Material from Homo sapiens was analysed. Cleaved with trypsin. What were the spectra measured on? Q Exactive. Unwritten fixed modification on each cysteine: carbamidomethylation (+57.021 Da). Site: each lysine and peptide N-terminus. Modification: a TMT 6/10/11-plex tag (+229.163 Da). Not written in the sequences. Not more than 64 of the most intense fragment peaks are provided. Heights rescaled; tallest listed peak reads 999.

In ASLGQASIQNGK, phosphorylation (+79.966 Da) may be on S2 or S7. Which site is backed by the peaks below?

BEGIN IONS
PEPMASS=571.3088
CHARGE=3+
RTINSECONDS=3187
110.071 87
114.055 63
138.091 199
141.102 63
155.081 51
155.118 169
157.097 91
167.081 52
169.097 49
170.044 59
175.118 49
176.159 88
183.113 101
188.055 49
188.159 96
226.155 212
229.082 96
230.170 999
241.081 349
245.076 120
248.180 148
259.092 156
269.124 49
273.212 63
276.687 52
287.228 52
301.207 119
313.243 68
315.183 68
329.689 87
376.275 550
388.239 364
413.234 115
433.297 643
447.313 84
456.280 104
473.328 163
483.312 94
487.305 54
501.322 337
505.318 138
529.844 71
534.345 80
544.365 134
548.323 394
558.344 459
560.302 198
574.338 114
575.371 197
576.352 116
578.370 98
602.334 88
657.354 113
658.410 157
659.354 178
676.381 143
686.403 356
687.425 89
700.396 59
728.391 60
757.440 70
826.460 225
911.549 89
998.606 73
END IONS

The location is S7: ASLGQAS[+79.9663]IQNGK. S7, not S2, is consistent with b2 at 388.239, b4 at 558.344 and b5 at 686.403.

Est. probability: 99%
Fragment assignments: 230.170 whole tag; 433.297 y2; 376.275 y1; 558.344 b4; 388.239 b2; 686.403 b5; 501.322 b3; 826.460 b7-H3PO4; 473.328 a3; 658.410 a5; 301.207 b1; 483.312 b3-H2O; 329.689 y4-NH3(2+); 757.440 b6; 273.212 a1